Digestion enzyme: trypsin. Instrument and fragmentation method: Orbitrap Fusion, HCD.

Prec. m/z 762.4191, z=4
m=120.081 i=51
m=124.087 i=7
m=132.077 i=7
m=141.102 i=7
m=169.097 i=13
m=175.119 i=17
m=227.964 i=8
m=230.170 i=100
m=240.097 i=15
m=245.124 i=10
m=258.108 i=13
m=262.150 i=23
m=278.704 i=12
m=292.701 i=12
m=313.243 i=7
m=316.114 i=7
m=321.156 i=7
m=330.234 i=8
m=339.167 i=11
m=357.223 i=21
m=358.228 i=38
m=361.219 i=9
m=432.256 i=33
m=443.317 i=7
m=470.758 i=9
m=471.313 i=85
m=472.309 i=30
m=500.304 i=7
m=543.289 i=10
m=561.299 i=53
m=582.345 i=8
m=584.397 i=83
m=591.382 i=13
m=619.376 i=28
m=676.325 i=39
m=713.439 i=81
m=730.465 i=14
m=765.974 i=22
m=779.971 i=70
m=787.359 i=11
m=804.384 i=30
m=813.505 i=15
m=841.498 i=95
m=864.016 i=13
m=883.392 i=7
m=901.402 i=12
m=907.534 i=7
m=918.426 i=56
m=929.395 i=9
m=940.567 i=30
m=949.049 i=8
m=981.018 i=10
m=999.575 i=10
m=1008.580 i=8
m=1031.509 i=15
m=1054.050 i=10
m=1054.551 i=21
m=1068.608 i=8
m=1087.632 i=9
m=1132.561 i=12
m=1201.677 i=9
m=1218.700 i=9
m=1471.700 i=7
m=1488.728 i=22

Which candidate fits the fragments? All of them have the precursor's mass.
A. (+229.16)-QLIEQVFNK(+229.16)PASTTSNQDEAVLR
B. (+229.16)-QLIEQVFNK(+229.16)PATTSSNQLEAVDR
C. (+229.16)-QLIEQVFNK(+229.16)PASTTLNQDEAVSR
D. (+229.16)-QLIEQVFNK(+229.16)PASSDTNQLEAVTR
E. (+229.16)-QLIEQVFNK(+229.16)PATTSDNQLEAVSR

Candidate C.

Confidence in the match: confident
Peak labels:
| m/z | ion |
|---|---|
| 120.081 | imm F |
| 141.102 | internal-PA-CO |
| 169.097 | internal-PA |
| 175.119 | y1+ |
| 230.170 | cleaved tag |
| 240.097 | internal-EQ-H2O |
| 245.124 | y2-NH3+ |
| 258.108 | internal-EQ |
| 262.150 | y2+ |
| 316.114 | internal-DEA |
| 330.234 | a1+ |
| 358.228 | b1+ |
| 361.219 | y3+ |
| 432.256 | y4+ |
| 443.317 | a2+ |
| 471.313 | b2+ |
| 472.309 | internal-NK(+229.16) |
| 543.289 | y5-H2O+ |
| 561.299 | y5+ |
| 584.397 | b3+ |
| 619.376 | internal-FNK(+229.16) |
| 676.325 | y6+ |
| 713.439 | b4+ |
| 779.971 | b9++ |
| 787.359 | y7-NH3+ |
| 804.384 | y7+ |
| 813.505 | a5+ |
| 841.498 | b5+ |
| 864.016 | b11++ |
| 901.402 | y8-NH3+ |
| 907.534 | b12++ |
| 918.426 | y8+ |
| 940.567 | b6+ |
| 949.049 | b13-H2O++ |
| 999.575 | b14-H2O++ |
| 1008.580 | b14++ |
| 1031.509 | y9+ |
| 1054.050 | y17++ |
| 1054.551 | y17++ 13C |
| 1087.632 | b7+ |
| 1132.561 | y10+ |
| 1201.677 | b8+ |
| 1471.700 | y14-NH3+ |
| 1488.728 | y14+ |